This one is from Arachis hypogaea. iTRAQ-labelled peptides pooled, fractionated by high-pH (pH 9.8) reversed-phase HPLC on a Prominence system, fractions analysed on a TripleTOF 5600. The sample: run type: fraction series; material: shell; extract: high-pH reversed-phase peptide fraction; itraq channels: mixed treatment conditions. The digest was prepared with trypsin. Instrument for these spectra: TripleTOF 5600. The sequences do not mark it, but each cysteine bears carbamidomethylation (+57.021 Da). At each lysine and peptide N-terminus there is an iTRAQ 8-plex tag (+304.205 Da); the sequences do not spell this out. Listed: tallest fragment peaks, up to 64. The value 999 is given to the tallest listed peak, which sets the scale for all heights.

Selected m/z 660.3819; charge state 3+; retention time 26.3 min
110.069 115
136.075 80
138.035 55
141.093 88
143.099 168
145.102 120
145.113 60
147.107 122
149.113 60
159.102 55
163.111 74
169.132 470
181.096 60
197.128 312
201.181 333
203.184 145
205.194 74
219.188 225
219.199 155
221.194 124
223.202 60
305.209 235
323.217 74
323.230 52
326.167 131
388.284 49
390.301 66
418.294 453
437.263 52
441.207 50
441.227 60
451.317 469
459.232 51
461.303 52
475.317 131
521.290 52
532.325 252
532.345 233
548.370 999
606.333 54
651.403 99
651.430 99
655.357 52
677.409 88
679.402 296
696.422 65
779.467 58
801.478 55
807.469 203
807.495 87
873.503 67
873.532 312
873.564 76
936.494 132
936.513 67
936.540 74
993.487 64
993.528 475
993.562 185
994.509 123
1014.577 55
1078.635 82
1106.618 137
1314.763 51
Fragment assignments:
mz,ion
169.132,int. PV-CO
197.128,int. PV
305.209,cleaved tag
390.301,a1
418.294,b1
437.263,y5^2
451.317,y1
475.317,b2
521.290,y12^3
532.345,b3
548.370,y2
677.409,y3
679.402,b4
779.467,a5
807.469,b5
873.532,y5
936.513,b6
993.528,b7
1106.618,b8
Interpretation: IGGFQEGIPVEPK
Confidence: 0.99
Other candidates: none found
Chemical formula: C77[13C]14H147N21[15N]2O25
Precursor error: -5.6 ppm
Explained intensity: 54%
Cleavages seen: 11 of 12
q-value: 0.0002
Residues whose order the peaks leave open: P9-V10